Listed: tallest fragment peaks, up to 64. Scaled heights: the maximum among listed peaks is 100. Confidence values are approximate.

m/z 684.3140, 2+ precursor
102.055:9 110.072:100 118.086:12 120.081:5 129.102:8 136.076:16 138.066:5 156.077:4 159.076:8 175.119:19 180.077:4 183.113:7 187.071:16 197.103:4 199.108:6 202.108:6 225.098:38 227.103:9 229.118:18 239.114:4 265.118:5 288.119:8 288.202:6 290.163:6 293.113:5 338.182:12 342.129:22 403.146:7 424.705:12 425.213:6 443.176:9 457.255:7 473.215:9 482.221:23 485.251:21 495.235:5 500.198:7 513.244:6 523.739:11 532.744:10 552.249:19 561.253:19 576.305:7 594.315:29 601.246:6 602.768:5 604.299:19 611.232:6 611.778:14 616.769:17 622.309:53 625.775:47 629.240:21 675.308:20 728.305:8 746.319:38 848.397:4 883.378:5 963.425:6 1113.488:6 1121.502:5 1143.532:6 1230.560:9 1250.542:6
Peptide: HSLFHPEDTGQ[+0.9840]V
Confidence in the match: high, 99%
Modifications: deamidation on Q11; Theoretical neutral mass: 1366.6153 Da; Share of listed intensity explained: 82%; Cleavages seen: 10 of 11; Source protein: Prostate-specific antigen (KLK3, P07288); Residues: 78-89; Species: Homo sapiens; Observed mass: 1366.613 Da
What each peak is:
ion	m/z
y1	118.086
y7	746.319
y8	883.378
y10	1143.532
y11	1230.560
b2	225.098
b3	338.182
b4	485.251
b5	622.309
b7	848.397
b7++	424.705
b8	963.425
b8++	482.221
b9++	532.744
b10	1121.502
b10++	561.253
b11	1250.542
b11++	625.775
y2-H2O	229.118
y7-H2O	728.305
b5-H2O	604.299
b8-H2O++	473.215
b9-H2O++	523.739
b10-H2O++	552.249
b11-H2O++	616.769
a2	197.103
a4	457.255
a5	594.315
prec-H2O++	675.308
internal-TG	159.076
internal-GQ[+0.9840]	187.071
internal-PE-CO	199.108
internal-PE	227.103
internal-TGQ[+0.9840]	288.119
internal-PED	342.129
internal-EDTG	403.146
internal-PEDT	443.176
internal-PEDTG	500.198
internal-PEDTGQ[+0.9840]	629.240
immonium E	102.055
immonium H	110.072
immonium F	120.081

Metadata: Organism of origin: Homo sapiens. Conditions of this sample: material: prostate tissue, formalin-fixed paraffin-embedded; method: Super-SILAC spike-in standard, SAX fractionation, Q Exactive; extract: whole cell protein extract, FASP digest. Acquired with HCD fragmentation.